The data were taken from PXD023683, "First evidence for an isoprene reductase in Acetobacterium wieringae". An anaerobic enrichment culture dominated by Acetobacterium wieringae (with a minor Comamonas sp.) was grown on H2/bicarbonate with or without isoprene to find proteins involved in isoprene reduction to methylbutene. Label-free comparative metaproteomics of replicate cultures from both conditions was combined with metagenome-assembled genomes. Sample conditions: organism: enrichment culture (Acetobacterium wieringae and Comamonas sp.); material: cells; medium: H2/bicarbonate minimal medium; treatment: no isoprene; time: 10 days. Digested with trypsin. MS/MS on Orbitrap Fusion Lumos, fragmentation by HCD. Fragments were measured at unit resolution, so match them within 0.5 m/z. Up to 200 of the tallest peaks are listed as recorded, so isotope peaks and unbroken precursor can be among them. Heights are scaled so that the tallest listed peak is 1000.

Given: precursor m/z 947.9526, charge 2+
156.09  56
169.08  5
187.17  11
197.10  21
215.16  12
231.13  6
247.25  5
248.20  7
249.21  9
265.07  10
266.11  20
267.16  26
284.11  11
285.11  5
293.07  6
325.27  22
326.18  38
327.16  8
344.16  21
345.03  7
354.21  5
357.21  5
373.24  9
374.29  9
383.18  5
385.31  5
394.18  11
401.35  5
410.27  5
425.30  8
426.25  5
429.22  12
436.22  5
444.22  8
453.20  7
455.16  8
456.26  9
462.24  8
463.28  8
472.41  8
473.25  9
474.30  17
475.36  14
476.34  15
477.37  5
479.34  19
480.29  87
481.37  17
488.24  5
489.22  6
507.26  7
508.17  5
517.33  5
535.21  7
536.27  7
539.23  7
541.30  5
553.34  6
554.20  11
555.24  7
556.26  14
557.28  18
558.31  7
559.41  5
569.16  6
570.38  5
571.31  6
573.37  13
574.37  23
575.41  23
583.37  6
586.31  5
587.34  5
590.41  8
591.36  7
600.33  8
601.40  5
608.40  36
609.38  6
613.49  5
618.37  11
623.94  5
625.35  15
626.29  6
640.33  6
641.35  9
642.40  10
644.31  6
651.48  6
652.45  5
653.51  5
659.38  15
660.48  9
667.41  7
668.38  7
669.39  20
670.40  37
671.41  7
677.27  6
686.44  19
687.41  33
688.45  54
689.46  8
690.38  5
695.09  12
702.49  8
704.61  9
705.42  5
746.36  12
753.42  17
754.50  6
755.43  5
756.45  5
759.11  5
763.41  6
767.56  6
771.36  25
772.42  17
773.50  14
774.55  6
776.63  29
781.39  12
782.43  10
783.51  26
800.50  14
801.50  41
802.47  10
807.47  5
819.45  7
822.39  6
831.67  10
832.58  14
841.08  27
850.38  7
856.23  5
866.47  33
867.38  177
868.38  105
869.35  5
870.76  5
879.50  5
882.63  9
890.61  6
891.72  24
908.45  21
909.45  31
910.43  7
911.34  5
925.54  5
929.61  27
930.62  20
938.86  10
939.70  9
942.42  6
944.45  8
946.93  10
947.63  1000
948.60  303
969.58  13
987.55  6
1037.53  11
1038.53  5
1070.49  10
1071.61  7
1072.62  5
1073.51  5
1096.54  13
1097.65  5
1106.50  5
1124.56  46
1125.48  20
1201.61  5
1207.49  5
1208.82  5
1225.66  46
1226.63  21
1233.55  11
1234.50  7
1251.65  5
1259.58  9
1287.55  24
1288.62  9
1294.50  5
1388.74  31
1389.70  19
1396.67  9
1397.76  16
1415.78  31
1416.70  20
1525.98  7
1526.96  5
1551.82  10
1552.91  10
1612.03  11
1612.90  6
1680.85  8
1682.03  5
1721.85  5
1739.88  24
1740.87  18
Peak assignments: 156.09: y1, 284.11: y2, 383.18: y3, 480.29: y4, 608.40: y5, 908.45: y7, 1037.53: y8, 1225.66: y10, 1388.74: y11, 1551.82: y12, 776.63: y12 2+, 1680.85: y13, 841.08: y13 2+, 891.72: y14 2+, 215.16: b2, 344.16: b3, 507.26: b4, 670.40: b5, 987.55: b8, 1287.55: b10, 1415.78: b11, 1739.88: b14, 266.11: y2-H2O, 267.16: y2-NH3, 462.24: y4-H2O, 463.28: y4-NH3, 590.41: y5-H2O, 197.10: b2-H2O, 326.18: b3-H2O, 489.22: b4-H2O, 1397.76: b11-H2O, 1721.85: b14-H2O, 187.17: a2, 479.34: a4, 642.40: a5, 481.37: y4 M+1, 609.38: y5 M+1, 671.41: b5 M+1, 1038.53: y8 M+1, 1226.63: y10 M+1, 1288.62: b10 M+1, 1389.70: y11 M+1, 1416.70: b11 M+1, 1552.91: y12 M+1, 1682.03: y13 M+1, 1740.87: b14 M+1
Peptide: LTEYYTSEHYKPVQH (prob. 99%)
Mods: none; Molecular formula: C87H123N21O27; Intensity explained: 23%; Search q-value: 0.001; Termini: one end was not made by the enzyme